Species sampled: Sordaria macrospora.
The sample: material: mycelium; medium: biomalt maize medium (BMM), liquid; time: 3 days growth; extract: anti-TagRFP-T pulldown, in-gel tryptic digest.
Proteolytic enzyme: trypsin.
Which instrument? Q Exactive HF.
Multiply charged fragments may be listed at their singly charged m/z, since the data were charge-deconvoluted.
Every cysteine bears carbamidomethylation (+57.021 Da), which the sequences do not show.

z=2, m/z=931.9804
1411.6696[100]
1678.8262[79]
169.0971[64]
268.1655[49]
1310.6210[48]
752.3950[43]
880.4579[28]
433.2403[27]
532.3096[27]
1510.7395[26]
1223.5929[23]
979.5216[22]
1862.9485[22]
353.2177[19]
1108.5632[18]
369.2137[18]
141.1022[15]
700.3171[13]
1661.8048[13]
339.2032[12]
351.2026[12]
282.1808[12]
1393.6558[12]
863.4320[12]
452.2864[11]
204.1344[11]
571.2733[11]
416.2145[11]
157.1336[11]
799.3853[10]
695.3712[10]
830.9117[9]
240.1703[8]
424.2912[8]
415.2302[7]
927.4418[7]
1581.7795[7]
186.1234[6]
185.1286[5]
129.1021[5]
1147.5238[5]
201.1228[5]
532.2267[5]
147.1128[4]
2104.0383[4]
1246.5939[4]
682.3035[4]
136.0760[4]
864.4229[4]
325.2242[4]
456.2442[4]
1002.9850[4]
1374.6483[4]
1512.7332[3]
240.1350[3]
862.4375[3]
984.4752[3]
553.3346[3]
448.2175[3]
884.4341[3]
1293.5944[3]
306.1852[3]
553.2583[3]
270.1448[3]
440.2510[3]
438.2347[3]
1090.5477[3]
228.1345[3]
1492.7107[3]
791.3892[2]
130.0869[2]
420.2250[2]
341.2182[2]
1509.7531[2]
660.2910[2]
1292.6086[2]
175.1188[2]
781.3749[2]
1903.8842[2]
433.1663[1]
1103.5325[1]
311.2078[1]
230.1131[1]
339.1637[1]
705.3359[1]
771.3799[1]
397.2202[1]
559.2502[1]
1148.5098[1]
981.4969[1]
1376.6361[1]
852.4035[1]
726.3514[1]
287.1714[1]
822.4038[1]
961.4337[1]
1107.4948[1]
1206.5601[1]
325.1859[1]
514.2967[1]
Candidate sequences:
1. ALPAVTSDEVQGYVQTGK, very strong, 99%
Precursor mass error: +2.2 ppm
Explained intensity: 84%
Backbone bonds with an ion: 15 of 17
Source protein: Isoleucine--tRNA ligase, cytoplasmic (SMACR_07812, A0A8S8ZH26)
Protein positions: 912-929
Order not fixed by the main ion series: A1-L2, Q15-T16
Interpreted peaks:
1411.6696	y13
1678.8262	y16
169.0971	PA internal
268.1655	PAV internal
1310.6210	y12
752.3950	y7
880.4579	y8
433.2403	y4
532.3096	y5
1510.7395	y14
1223.5929	y11
979.5216	y9
1862.9485	precursor
353.2177	b4
1108.5632	y10
369.2137	PAVT internal
141.1022	PA-CO internal
1661.8048	y16-NH3
282.1808	b3
1393.6558	y13-H2O
863.4320	y8-NH3
452.2864	b5
204.1344	y2
571.2733	PAVTSD internal
416.2145	y4-NH3
157.1336	a2
695.3712	y6
830.9117	y16-H2O++
424.2912	a5
415.2302	y4-H2O
1581.7795	y15
186.1234	y2-H2O
185.1286	b2
129.1021	y1-H2O
201.1228	VT internal
147.1128	y1
136.0760	Imm-Y
325.2242	a4
456.2442	PAVTS internal
862.4375	y8-H2O
553.3346	b6
448.2175	VQGY internal
884.4341	b9
1293.5944	y12-NH3
1090.5477	y10-H2O
228.1345	VQ internal
791.3892	y15++
130.0869	y1-NH3
1292.6086	y12-H2O
230.1131	QT internal
287.1714	y3-H2O
1206.5601	y11-NH3
514.2967	y5-H2O